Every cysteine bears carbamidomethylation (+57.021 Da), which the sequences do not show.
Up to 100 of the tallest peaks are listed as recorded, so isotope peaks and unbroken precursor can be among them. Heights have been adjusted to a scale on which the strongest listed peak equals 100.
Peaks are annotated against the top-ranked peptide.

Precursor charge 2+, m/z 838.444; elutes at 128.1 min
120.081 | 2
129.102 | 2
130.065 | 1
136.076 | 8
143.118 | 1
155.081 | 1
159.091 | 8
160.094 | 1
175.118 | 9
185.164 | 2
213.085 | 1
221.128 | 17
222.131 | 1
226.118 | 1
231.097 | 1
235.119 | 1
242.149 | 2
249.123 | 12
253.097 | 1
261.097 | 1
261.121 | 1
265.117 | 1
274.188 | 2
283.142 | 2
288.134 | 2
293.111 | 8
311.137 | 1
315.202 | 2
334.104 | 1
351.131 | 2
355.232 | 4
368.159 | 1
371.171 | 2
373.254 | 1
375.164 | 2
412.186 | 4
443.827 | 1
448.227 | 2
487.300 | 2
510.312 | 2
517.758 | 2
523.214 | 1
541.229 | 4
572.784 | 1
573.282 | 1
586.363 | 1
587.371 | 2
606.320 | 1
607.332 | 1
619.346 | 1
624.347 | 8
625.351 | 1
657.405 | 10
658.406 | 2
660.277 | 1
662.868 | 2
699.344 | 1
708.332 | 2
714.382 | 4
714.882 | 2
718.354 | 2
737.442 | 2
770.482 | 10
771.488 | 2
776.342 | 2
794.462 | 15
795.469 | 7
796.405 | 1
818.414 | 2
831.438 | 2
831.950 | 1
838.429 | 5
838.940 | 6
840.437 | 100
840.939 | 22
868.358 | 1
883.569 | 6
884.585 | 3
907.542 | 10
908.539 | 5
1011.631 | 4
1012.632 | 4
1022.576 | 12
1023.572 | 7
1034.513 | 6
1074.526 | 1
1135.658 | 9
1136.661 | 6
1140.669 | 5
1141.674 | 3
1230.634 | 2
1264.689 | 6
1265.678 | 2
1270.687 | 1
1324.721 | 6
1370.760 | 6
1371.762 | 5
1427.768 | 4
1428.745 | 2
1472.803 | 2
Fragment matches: F immonium 120.081 | Y immonium 136.076 | y1 175.118 | a2 221.128 | a2 isotope 222.131 | b2 249.123 | y2 274.188 | y3 373.254 | b3 412.186 | y4 510.312 | b4-H2O 523.214 | b4 541.229 | y5-NH3 607.332 | y5 624.347 | y5 isotope 625.351 | y12^2 714.382 | y12^2 isotope 714.882 | y6 737.442 | y7 794.462 | y7 isotope 795.469 | y8 907.542 | y8 isotope 908.539 | y9 1022.576 | y9 isotope 1023.572 | b9-H2O 1034.513 | y10 1135.658 | y10 isotope 1136.661 | y11 1264.689 | y12 1427.768
Candidates, best first:
#1 TFYELDLGLNHVVR - high
PTMs: none; Chemical formula: C77H118N20O22; Explained intensity: 36%; Residues the ladder does not order: T1-F2

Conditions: The sample was sourced from Homo sapiens. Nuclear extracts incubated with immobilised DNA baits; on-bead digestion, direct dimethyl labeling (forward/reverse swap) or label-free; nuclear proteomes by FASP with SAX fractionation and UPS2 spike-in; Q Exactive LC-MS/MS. Fragmentation mode: HCD.